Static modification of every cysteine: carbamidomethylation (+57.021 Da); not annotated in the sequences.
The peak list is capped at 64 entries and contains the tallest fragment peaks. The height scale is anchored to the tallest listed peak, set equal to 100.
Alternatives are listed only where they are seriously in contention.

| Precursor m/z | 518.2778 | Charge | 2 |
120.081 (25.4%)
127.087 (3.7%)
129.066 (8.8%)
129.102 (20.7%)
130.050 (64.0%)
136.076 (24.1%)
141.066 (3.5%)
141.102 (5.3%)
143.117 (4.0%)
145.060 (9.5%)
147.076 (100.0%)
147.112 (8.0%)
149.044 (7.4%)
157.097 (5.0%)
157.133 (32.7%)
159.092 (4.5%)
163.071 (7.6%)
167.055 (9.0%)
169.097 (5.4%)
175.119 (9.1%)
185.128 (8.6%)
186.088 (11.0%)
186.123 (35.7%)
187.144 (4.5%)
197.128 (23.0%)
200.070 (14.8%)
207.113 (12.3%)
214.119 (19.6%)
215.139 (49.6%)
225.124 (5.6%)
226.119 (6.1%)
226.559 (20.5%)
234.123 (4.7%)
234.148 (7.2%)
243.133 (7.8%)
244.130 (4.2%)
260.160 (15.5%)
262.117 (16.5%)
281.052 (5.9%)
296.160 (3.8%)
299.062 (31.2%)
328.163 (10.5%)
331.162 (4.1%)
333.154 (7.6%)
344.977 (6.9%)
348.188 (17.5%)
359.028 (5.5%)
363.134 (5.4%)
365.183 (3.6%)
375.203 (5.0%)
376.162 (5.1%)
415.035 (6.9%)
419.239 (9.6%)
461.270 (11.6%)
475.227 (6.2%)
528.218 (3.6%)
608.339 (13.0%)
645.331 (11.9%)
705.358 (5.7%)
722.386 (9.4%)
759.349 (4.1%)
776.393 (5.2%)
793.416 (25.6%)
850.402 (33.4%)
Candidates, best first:
1. EIANFLNSK, very high
PTMs: none
Precursor mass error: +1.3 ppm
Explained intensity: 26%
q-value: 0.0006
Taxon: Fervidobacterium pennivorans
Neutral mass: 1034.541 Da
Fragment ions: 147.11 = y1; 234.15 = y2; 348.19 = y3; 461.27 = y4; 608.34 = y5; 722.39 = y6; 793.42 = y7; 243.13 = b2; 129.10 = y1-H2O; 331.16 = y3-NH3; 705.36 = y6-NH3; 776.39 = y7-NH3; 225.12 = b2-H2O; 296.16 = b3-H2O; 215.14 = a2; 333.15 = int(ANF); 375.20 = int(NFL); 120.08 = imm. F

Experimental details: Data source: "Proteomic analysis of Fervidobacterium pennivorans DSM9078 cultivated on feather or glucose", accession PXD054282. The sample under study is from Fervidobacterium pennivorans DSM 9078. Recorded for this sample: strain: DSM 9078; genome: CP003260. The peptides come from proteins digested with trypsin. The instrument used was Orbitrap Exploris 480.